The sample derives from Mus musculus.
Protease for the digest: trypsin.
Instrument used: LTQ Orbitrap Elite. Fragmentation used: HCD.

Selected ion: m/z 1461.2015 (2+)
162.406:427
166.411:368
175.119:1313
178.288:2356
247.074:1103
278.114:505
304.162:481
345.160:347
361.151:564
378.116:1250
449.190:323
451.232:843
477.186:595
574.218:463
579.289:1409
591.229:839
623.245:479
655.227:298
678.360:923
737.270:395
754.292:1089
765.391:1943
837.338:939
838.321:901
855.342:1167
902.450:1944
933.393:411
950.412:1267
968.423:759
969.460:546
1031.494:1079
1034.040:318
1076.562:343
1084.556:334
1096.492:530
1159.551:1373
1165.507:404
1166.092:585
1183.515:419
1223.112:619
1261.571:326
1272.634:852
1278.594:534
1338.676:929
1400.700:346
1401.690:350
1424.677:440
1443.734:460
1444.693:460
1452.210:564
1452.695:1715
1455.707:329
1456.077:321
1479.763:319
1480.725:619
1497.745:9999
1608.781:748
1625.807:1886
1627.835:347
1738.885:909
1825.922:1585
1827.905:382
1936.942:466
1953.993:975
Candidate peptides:
1. MDMVNYTIQSLQPQLQEHSVQFER [99%]
Modifications: none
Calculated mass: 2920.3848 Da
Precursor mass error: +1.3 ppm
Share of listed intensity explained: 81%
Bond coverage: 22 of 23
Protein: T-complex protein 11 (Tcp11, Q01755)
Protein positions: 268-291
Organism: Mus musculus
Neutral mass: 2920.388 Da
Order not fixed by the main ion series: M1-D2
Fragment matches: 175.119: y1, 304.162: y2, 451.232: y3, 579.289: y4, 678.360: y5, 765.391: y6, 902.450: y7, 1031.494: y8, 1159.551: y9, 1272.634: y10, 1400.700: y11, 1497.745: y12, 1625.807: y13, 1738.885: y14, 1825.922: y15, 1953.993: y16, 1034.040: y17++, 1084.556: y18++, 1166.092: y19++, 1223.112: y20++, 247.074: b2, 378.116: b3, 477.186: b4, 591.229: b5, 754.292: b6, 855.342: b7, 968.423: b8, 1096.492: b9, 1183.515: b10, 1480.725: y12-NH3, 1608.781: y13-NH3, 1936.942: y16-NH3, 737.270: b6-NH3, 837.338: b7-H2O, 838.321: b7-NH3, 950.412: b8-H2O, 1165.507: b10-H2O, 1278.594: b11-H2O, 449.190: a4, 1452.210: prec-H2O++, 1452.695: prec-NH3++, 278.114: internal-NY, 345.160: internal-MVN